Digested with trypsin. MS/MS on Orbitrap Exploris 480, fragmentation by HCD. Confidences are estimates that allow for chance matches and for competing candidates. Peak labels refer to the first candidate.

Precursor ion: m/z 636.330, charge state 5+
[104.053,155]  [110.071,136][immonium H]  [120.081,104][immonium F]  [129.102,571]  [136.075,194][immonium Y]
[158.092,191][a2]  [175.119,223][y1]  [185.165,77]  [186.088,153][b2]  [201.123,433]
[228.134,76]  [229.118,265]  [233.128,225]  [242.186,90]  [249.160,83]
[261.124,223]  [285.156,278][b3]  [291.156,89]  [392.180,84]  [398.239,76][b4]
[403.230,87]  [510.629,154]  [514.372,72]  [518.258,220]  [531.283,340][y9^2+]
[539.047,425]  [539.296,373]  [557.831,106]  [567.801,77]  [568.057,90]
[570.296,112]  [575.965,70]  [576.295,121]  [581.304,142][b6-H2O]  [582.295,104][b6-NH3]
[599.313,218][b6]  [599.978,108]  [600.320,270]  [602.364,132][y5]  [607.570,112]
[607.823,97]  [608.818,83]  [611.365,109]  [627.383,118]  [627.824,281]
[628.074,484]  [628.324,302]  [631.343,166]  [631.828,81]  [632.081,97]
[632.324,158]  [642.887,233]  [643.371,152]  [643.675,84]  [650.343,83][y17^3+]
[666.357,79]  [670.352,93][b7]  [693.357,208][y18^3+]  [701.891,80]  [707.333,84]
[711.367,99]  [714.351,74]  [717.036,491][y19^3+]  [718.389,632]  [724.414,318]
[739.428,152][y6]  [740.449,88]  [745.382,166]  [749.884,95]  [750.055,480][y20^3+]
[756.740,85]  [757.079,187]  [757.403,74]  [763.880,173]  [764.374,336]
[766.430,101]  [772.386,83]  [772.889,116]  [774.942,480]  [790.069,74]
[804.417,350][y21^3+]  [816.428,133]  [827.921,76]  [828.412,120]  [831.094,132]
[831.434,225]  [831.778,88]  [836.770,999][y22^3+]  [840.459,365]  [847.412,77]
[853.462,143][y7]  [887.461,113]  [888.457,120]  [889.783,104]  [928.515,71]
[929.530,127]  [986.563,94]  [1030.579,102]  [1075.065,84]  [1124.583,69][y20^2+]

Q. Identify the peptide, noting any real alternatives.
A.
#1 NAVLNSAPYVAEFARVEGLDAHNHSIQVR (confidence 99%)

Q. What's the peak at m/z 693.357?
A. Assignment for m/z 693.357: y18^3+, i.e. the last 18 residues (EFARVEGLDAHNHSIQVR), charge 3+.

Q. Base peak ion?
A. m/z 836.770: y22^3+, the last 22 residues (PYVAEFARVEGLDAHNHSIQVR), charge 3+.

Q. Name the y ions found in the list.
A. y1, y5, y6, y7, y9, y17, y18, y19, y20, y21 and y22.